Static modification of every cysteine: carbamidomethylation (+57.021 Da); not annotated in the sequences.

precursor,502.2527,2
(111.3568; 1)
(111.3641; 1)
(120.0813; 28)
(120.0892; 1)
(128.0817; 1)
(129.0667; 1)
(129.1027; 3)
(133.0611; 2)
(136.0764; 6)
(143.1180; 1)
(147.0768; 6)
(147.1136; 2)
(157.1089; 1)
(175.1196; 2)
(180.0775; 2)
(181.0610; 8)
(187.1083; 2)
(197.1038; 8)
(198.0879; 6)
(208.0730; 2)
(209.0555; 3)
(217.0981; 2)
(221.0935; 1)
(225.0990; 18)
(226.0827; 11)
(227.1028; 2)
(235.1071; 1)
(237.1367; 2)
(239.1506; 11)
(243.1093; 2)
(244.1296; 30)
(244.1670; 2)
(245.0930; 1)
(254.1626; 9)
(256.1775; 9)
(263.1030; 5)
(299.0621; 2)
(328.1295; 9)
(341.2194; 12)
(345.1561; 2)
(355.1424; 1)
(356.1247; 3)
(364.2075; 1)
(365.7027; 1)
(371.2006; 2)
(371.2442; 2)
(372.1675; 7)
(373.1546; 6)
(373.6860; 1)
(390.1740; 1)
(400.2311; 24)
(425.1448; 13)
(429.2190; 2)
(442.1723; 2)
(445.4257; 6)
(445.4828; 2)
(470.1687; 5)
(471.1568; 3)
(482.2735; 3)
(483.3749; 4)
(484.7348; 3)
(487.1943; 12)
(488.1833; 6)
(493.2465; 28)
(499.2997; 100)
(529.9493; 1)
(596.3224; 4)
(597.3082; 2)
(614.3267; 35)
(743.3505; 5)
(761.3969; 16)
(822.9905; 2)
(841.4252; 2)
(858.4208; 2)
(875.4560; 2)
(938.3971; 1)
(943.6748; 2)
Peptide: QNFDVRPQ
Reliability: 99%
Mods: none
Monoisotopic mass: 1002.4883 Da
Bond coverage: 6 of 7
Source protein: Sarcoplasmic/endoplasmic reticulum calcium ATPase regulator ARLN (ARLN, Q8WVX3)
Position in protein: 26-33
Taxon: Homo sapiens
Stretches of unproven order: Q1-N2
Fragment annotation:
147.08	y1
244.13	y2
400.23	y3
499.30	y4
614.33	y5
761.40	y6
243.11	b2
390.17	b3
429.22	b7^2
129.07	y1-H2O
227.10	y2-NH3
482.27	y4-NH3
596.32	y5-H2O
225.10	b2-H2O
226.08	b2-NH3
372.17	b3-H2O
373.15	b3-NH3
487.19	b4-H2O
488.18	b4-NH3
743.35	b6-NH3
493.25	prec-H2O^2
235.11	int FD-CO
254.16	int RP
256.18	int VR
263.10	int FD
120.08	F immonium

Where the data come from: The sample derives from Homo sapiens. Fragmentation method: HCD.